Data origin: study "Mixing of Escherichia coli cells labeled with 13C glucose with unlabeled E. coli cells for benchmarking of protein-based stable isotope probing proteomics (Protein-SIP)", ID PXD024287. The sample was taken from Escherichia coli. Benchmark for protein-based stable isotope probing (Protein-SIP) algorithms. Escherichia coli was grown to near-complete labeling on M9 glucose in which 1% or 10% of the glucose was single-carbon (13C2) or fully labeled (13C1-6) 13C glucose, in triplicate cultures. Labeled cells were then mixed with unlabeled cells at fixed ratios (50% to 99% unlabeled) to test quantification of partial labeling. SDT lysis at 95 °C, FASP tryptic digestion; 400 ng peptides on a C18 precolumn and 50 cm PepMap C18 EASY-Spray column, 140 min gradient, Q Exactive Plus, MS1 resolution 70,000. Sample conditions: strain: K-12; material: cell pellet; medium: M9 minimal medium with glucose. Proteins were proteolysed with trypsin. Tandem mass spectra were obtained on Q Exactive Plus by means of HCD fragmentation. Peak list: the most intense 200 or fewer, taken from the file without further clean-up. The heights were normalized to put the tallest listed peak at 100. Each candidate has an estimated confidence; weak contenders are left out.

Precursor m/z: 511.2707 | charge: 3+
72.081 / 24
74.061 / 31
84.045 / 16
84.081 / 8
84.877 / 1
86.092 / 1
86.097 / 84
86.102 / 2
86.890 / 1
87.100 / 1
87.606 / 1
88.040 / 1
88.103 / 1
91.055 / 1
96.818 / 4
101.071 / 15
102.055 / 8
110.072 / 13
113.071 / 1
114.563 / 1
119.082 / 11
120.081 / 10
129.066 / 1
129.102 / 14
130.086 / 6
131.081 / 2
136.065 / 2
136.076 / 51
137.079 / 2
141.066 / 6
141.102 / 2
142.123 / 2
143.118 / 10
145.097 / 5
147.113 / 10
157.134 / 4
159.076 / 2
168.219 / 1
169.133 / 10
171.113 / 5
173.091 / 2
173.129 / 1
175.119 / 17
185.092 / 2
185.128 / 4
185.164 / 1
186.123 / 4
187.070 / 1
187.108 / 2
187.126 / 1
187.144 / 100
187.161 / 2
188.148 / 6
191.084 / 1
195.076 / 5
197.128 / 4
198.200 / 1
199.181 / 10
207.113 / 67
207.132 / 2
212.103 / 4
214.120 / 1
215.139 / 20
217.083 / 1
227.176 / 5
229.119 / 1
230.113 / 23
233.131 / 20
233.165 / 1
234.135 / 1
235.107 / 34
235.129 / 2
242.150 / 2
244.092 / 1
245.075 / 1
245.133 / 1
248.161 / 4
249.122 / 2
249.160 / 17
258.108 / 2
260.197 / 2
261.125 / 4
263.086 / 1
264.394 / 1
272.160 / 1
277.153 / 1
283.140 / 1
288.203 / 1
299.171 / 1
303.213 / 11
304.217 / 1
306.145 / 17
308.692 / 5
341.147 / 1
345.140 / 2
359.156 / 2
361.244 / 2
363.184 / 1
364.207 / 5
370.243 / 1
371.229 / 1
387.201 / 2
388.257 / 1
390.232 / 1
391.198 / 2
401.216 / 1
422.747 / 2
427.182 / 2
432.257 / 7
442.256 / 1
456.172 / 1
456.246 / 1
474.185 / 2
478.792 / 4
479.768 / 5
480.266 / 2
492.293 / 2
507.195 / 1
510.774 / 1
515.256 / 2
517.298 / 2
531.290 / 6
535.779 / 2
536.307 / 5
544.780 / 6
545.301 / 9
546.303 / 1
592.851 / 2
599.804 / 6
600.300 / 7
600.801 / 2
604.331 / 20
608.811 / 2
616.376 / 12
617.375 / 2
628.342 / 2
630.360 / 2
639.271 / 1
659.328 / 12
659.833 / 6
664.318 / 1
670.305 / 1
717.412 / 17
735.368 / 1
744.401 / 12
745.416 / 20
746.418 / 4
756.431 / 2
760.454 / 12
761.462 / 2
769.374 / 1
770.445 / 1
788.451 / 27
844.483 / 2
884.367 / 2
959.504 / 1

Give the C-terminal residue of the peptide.
Arginine, R.

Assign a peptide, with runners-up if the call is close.
TLTQEDVEALEKR - firm

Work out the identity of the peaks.
- 175.119: y1
- 303.213: y2
- 432.257: y3
- 616.376: y5
- 308.692: y5^2
- 745.416: y6
- 844.483: y7
- 422.747: y7^2
- 959.504: y8
- 544.780: y9^2
- 608.811: y10^2
- 659.328: y11^2
- 215.139: b2
- 364.207: y6-H2O^2
- 535.779: y9-H2O^2
- 599.804: y10-H2O^2
- 600.300: y10-NH3^2
- 197.128: b2-H2O
- 670.305: b6-H2O
- 769.374: b7-H2O
- 74.061: a1
- 187.144: a2
- 341.147: int TQE-H2O
- 359.156: int TQE
- 371.229: int LEK
- 474.185: int TQED
- 72.081: imm. V
- 84.045: imm. E-H2O
- 84.081: imm. K-NH3
- 86.097: imm. L/I
- 88.040: imm. D
- 101.071: imm. Q
- 102.055: imm. E
- 87.100: imm. L/I iso1
- 188.148: a2 iso1
- 304.217: y2 iso1
- 600.801: y10-NH3^2 iso1
- 617.375: y5 iso1
- 659.833: y11^2 iso1
- 746.418: y6 iso1
Apparently also in the isolation window: AYALSEQLK (2+), giving y1 147.113, b2 235.107, y2 260.197, b3 306.145, y3 388.257, y4 517.298, y5 604.331, y6 717.412, y7 788.451